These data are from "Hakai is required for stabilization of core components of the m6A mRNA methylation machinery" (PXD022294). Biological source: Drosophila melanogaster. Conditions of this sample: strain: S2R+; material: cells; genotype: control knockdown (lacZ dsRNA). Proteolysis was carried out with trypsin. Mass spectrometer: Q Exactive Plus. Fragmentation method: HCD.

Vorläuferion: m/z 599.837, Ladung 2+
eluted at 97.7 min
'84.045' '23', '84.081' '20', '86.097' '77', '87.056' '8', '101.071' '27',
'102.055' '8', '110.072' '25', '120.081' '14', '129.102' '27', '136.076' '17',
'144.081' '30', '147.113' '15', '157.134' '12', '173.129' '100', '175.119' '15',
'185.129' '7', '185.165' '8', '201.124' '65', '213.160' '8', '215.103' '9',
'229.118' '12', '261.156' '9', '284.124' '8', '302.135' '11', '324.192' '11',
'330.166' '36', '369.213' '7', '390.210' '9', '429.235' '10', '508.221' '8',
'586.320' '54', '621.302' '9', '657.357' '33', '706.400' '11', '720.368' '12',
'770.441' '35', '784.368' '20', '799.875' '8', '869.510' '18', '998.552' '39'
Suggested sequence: TVEVLAPEVNK 0.99
Elemental formula: C53H91N13O18
Monoisotopic mass: 1197.6605 Da
Intensity explained: 71%
Bond coverage: 7 of 10
Measured neutral mass: 1197.659 Da
Peak labels: 84.045 (immonium E-18); 84.081 (immonium K-17); 86.097 (immonium L/I); 87.056 (immonium N); 102.055 (immonium E); 129.102 (y1-18); 147.113 (y1); 157.134 (internal LA-28); 173.129 (a2); 185.129 (internal LA); 185.165 (internal VL-28); 201.124 (b2); 213.160 (internal VL); 229.118 (internal VE); 261.156 (y2); 330.166 (b3); 429.235 (b4); 586.320 (y5); 657.357 (y6); 770.441 (y7); 869.510 (y8); 998.552 (y9)